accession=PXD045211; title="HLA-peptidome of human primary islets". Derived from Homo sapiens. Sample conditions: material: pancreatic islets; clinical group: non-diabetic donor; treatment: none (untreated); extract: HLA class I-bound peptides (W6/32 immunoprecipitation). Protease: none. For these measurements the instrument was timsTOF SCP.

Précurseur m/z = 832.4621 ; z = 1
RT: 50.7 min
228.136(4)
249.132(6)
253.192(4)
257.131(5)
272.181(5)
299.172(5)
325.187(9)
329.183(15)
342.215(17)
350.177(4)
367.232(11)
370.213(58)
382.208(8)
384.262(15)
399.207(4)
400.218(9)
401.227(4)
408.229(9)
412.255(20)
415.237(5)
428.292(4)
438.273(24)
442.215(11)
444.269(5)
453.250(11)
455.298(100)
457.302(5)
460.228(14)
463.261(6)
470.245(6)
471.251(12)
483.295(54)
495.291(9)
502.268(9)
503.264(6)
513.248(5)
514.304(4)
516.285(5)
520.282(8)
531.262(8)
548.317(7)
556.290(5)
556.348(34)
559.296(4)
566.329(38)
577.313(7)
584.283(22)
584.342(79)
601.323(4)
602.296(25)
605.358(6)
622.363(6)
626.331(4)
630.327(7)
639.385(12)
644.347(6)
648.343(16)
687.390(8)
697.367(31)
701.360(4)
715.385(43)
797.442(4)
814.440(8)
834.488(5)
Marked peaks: a6 at 455.30; b7 at 584.34; b5 at 370.21; b6 at 483.30; b8 at 715.39; b7-18 at 566.33; a7 at 556.35; b8-18 at 697.37; a5 at 342.22; y7 at 648.34; int GGIT at 329.18; y5-18 at 502.27; y5 at 520.28; a8 at 687.39; y7-18 at 630.33; y6 at 577.31; y4 at 463.26; y2 at 249.13; y5-18 13C at 503.26; int LAGG at 299.17; y3 at 350.18; int GGI at 228.14; y6-18 at 559.30
Best candidate: ALAGGITMV (0.99)
PTMs: none
Calculated monoisotopic mass: 831.4524 Da
Mass error: +2.9 ppm
Matched intensity: 61%
Cleavages seen: 7 of 8